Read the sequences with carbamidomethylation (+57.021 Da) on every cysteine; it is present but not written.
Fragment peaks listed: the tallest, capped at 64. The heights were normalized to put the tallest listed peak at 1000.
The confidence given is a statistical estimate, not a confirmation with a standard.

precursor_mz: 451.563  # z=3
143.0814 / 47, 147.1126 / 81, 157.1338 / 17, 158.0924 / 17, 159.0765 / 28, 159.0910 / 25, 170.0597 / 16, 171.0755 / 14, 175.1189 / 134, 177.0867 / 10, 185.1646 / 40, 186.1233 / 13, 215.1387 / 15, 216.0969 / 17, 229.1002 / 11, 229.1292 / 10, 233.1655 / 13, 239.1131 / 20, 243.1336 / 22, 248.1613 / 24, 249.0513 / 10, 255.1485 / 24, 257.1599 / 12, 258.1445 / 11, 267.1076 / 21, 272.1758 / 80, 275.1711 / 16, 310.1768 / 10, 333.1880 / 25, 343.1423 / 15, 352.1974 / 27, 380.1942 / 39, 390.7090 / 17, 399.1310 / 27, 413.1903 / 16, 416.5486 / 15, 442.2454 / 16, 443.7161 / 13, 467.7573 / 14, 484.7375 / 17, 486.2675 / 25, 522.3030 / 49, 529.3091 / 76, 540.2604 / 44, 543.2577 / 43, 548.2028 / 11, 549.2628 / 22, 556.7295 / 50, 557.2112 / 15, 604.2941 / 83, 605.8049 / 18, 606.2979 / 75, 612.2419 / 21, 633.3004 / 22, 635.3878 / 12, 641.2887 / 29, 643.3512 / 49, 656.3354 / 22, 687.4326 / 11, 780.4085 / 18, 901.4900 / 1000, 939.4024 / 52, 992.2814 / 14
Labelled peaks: [(175.1189, "y1"), (333.1880, "y3"), (529.3091, "y5"), (643.3512, "y6"), (780.4085, "y7"), (390.7090, "y7^2"), (484.7375, "y9^2"), (549.2628, "y10^2"), (605.8049, "y11^2"), (143.0814, "b2"), (158.0924, "y1-17"), (540.2604, "y10-18^2")]
Proposed peptide: AALEGMHNPVASR (confidence 99%)
Theoretical neutral mass: 1351.6667 Da | Matched intensity: 18% | Bond coverage: 8 of 12 | Source protein: N-terminal acetyltransferase B complex subunit NAA25 homolog (cra-1, Q21986) | Residues: 926-938 | Taxon: Caenorhabditis elegans | Neutral mass: 1351.667 Da | Order taken from the database: G5-M6, P9-V10, A11-S12

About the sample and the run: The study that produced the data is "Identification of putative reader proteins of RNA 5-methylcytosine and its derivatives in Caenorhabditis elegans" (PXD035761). Sample: Caenorhabditis elegans. Recorded for this sample: material: whole worm lysate, RNA bait pulldown; time: gravid adult; medium: NGM plates with E. coli HB101. Protease: trypsin. Spectra were acquired on Q Exactive. Fragment peaks have been charge-reduced to 1+ wherever their charge could be determined.